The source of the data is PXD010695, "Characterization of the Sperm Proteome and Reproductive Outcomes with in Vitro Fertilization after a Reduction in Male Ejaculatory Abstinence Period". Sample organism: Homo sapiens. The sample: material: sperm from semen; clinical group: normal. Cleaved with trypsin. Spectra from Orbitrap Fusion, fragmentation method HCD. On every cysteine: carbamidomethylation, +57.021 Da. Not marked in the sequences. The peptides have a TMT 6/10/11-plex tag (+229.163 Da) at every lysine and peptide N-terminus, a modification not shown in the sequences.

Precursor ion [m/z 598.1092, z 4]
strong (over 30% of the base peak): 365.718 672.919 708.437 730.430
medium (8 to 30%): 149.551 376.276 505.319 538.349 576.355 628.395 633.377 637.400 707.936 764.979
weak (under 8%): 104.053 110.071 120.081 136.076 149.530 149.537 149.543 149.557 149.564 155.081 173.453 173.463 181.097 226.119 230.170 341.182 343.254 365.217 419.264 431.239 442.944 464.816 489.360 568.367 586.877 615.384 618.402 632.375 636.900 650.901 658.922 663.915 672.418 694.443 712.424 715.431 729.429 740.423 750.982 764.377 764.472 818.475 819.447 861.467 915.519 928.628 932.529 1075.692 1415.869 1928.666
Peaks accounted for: 376.276 = y1, 505.319 = y2, 576.355 = y3, 633.377 = y4, 730.430 = y5, 365.718 = y5^2+, 861.467 = y6, 431.239 = y6^2+, 343.254 = b1, 928.628 = b4, 464.816 = b4^2+, 1075.692 = b5, 538.349 = b5^2+, 586.877 = b6^2+, 637.400 = b7^2+, 672.919 = b8^2+, 1415.869 = b9, 708.437 = b9^2+, 764.979 = b10^2+, 712.424 = y5-H2O, 628.395 = b7-H2O^2+, 663.915 = b8-H2O^2+, 155.081 = int. PG, 226.119 = int. PGA, 341.182 = int. PTAA, 104.053 = M immonium, 120.081 = F immonium, 230.170 = cleaved tag
Possible sequences:
1. LKEVFPTAALMPGAEK [almost certain]
Modified residues: only the fixed ones | Chemical formula: C102[13C]12H188N21[15N]3O28S | Share of listed intensity explained: 81% | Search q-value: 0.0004 | Precursor neutral mass: 2388.408 Da